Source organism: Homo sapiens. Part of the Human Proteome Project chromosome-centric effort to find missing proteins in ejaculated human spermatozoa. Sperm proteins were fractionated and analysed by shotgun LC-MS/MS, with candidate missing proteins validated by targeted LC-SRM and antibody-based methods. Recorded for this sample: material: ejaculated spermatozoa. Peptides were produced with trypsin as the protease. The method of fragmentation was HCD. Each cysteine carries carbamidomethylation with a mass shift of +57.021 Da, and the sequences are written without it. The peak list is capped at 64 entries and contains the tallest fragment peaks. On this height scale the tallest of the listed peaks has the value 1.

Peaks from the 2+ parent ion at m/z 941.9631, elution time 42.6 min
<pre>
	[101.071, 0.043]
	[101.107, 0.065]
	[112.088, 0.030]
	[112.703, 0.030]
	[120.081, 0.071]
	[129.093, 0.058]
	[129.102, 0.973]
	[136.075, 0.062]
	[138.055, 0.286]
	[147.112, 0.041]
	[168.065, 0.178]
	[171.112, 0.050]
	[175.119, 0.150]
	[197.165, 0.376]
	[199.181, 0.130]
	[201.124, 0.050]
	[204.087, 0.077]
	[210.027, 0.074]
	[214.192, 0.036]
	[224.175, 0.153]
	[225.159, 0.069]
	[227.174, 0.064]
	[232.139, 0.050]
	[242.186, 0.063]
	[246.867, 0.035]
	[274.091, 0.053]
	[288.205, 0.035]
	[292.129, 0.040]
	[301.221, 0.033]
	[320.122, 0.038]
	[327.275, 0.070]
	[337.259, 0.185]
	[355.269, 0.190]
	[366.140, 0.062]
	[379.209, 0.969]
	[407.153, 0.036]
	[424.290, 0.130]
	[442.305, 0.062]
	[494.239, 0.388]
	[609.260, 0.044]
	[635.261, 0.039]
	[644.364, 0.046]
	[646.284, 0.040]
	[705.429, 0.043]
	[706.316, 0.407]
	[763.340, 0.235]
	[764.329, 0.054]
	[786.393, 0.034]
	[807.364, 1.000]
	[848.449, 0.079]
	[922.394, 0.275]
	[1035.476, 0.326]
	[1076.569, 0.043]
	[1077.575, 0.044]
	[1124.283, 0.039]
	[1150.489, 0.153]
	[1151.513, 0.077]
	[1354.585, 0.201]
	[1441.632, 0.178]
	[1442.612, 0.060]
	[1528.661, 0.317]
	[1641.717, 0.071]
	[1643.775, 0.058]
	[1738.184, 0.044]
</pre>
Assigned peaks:
  175.119 y1 +R
  232.139 y2 +G
  379.209 y3 +F
  494.239 y4 +D
  609.260 y5 +D
  706.316 y6 +P
  807.364 y7 +T
  922.394 y8 +D
  1035.476 y9 +I
  1150.489 y10 +D
  1354.585 y12 +GF
  1441.632 y13 +S
  1528.661 y14 +S
  1641.717 y15 +L
  242.186 b2 +KL
  355.269 b3 +L
  442.305 b4 +S
  848.449 b8
  1076.569 b10 +ID
  224.175 b2-H2O
  225.159 b2-NH3
  337.259 b3-H2O
  424.290 b4-H2O
  101.107 a1
  214.192 a2
  327.275 a3
  199.181 internal LL-CO
  201.124 internal LS
  227.174 internal LL
  292.129 internal SGF
  320.122 internal GFD
  407.153 internal SGFD
  112.088 imm. R-NH3
  120.081 imm. F
  1077.575 b10 isotope
Candidates, best first:
1. KLLSSGFDIDTPDDFGR (0.99)
Chemical formula: C83H127N21O29
Monoisotopic mass: 1881.9109 Da
Precursor mass error: +0.4 ppm
Share of listed intensity explained: 66%
Bonds covered: 14 of 16
Protein: Serine/threonine-protein phosphatase 6 regulatory ankyrin repeat subunit A (ANKRD28, O15084)
Position in protein: 390-406
Precursor neutral mass: 1881.912 Da